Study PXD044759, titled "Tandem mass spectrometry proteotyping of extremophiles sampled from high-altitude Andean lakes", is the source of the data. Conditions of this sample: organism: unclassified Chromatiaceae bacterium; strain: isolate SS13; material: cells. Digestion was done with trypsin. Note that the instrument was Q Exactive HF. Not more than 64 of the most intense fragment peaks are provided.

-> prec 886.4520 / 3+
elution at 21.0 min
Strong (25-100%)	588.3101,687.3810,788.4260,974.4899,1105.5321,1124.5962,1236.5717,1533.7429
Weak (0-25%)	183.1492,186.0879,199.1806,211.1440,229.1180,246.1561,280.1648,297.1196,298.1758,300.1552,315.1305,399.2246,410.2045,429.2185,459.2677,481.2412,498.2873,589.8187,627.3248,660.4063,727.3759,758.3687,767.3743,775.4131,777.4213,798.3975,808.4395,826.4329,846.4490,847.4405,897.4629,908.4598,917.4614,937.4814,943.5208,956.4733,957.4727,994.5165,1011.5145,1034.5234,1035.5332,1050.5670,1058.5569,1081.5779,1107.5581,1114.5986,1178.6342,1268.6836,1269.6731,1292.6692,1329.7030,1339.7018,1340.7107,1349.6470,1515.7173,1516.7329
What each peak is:
y2	246.1561
y4	459.2677
y5	588.3101
y6	687.3810
y7	788.4260
y8	917.4614
y9	974.4899
y10	1105.5321
y11	1236.5717
y12	1349.6470
y14	1533.7429
y14 2+	767.3743
b3	300.1552
b4	399.2246
b5	498.2873
b8	826.4329
b9	897.4629
b10	1011.5145
b11	1124.5962
y9-H2O	956.4733
y9-NH3	957.4727
y14-H2O	1515.7173
y14-H2O 2+	758.3687
b11-NH3	1107.5581
int IP-CO	183.1492
int AN	186.0879
int IP	211.1440
int EV	229.1180
int IPS-H2O	280.1648
int IPS	298.1758
int PSLM	429.2185
y14-H2O isotope	1516.7329
Leading candidate: GIEVVEQAANIPSLMMGETVENVAR
Estimated confidence: high
Modifications: none | Molecular formula: C112H189N31O39S2 | Precursor error: +5.3 ppm | Explained intensity: 65% | Residues the ladder does not order: G1-E3, E6-A8, P12-S13, N22-V23, A24-R25